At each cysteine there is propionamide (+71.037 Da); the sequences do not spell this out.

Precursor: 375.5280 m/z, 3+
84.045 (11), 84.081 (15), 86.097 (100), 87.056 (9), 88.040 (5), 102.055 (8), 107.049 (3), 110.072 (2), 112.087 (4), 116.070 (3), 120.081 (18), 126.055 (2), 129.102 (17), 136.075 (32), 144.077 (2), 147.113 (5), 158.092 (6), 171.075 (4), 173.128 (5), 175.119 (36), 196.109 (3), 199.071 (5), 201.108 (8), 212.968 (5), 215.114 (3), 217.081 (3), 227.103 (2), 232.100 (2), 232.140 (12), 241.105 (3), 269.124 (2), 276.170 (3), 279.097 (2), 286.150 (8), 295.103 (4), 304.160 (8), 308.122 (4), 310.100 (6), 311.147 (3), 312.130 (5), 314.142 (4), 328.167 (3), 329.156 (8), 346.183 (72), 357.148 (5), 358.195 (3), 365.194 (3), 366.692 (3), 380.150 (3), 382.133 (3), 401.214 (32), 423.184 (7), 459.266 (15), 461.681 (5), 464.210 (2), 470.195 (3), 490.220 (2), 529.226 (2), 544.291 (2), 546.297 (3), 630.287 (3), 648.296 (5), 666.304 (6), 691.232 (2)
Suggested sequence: FKTDSSINGR, very strong, 98%
Modifications: none
Molecular formula: C47H77N15O17
Mass error: -0.0 ppm
Share of listed intensity explained: 57%
From protein: Cubilin (CUBN, F1MKV7)
Position in protein: 1485-1494
Residues whose order the peaks leave open: F1-K2, T3-S5
Fragment assignments:
m/z 84.08: imm K-NH3
m/z 86.10: imm L/I
m/z 87.06: imm N
m/z 88.04: imm D
m/z 112.09: imm R-NH3
m/z 120.08: imm F
m/z 158.09: y1-NH3
m/z 175.12: y1
m/z 199.07: internal TD-H2O
m/z 215.11: y2-NH3
m/z 217.08: internal TD
m/z 232.14: y2
m/z 276.17: b2
m/z 329.16: y3-NH3
m/z 346.18: y3
m/z 459.27: y4
m/z 546.30: y5
m/z 648.30: b6-H2O
m/z 666.30: b6

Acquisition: Sample organism: Bos taurus. Digestion was done with trypsin. MS instrument: Q Exactive HF.